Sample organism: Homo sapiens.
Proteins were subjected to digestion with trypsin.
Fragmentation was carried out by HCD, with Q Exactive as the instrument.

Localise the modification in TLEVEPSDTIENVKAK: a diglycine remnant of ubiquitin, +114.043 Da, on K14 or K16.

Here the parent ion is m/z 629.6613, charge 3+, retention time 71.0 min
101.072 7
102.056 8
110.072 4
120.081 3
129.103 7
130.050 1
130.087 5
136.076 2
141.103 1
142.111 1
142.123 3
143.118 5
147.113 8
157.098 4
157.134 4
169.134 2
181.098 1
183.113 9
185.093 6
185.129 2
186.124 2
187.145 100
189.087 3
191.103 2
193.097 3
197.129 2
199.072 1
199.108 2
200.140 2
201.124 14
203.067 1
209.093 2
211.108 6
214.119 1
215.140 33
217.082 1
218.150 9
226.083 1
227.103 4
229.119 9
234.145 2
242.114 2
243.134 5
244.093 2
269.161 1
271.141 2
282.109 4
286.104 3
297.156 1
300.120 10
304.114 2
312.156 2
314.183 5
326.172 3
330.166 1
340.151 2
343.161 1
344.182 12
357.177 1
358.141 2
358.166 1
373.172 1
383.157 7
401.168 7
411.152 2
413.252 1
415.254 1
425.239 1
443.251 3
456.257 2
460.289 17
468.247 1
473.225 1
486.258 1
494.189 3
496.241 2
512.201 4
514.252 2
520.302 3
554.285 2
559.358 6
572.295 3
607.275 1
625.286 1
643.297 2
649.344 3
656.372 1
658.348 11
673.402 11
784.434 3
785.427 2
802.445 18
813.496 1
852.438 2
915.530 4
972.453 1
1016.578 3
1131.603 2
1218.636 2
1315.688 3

There is a fit between y1 at 147.113 and y2 at 218.150 and K14, and none between y1 at 147.113 and y2 at 218.150 and K16. The site is K14, and the peptide is written TLEVEPSDTIENVK[+114.0429]AK.

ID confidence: firm
Ion assignments: a2 at 187.145, b2 at 215.140, y6 at 802.445, y3 at 460.289, y2-NH3 at 201.124, b3 at 344.182, y5 at 673.402, y11++ at 658.348, internal PSD at 300.120, y2 at 218.150, internal EV at 229.119, E immonium at 102.056, y1 at 147.113, internal PSDT at 401.168, y1-H2O at 129.103, internal EV-H2O at 211.108, y4 at 559.358, internal PS at 185.093, internal LE at 243.134, internal K[+114.0429]A at 314.183, y1-NH3 at 130.087, y7 at 915.530, internal PS-CO at 157.098, internal PSD-H2O at 282.109, internal EP at 227.103, y11-H2O++ at 649.344, y6-H2O at 784.434, b3-H2O at 326.172, b5 at 572.295, b4 at 443.251, y11 at 1315.688, internal DT-CO at 189.087, y8 at 1016.578, internal SDT-H2O at 286.104, internal NVK[+114.0429] at 456.257, internal NV-CO at 186.124, b2-H2O at 197.129, internal DTI-H2O at 312.156, internal EP-H2O at 209.093, y10 at 1218.636, internal EP-CO at 199.108, internal EN at 244.093, internal SDT at 304.114, y9 at 1131.603, y2-H2O at 200.140, internal PSDTI at 514.252, b5-H2O at 554.285, internal PSDTIE at 643.297, internal VK[+114.0429]A at 413.252, internal SD at 203.067, internal EN-H2O at 226.083, internal NV at 214.119, internal IEN at 357.177, internal DT at 217.082, b9 at 972.453, y5-NH3 at 656.372, internal DT-H2O at 199.072, internal DTI at 330.166, a4 at 415.254, b4-H2O at 425.239, internal ENV at 343.161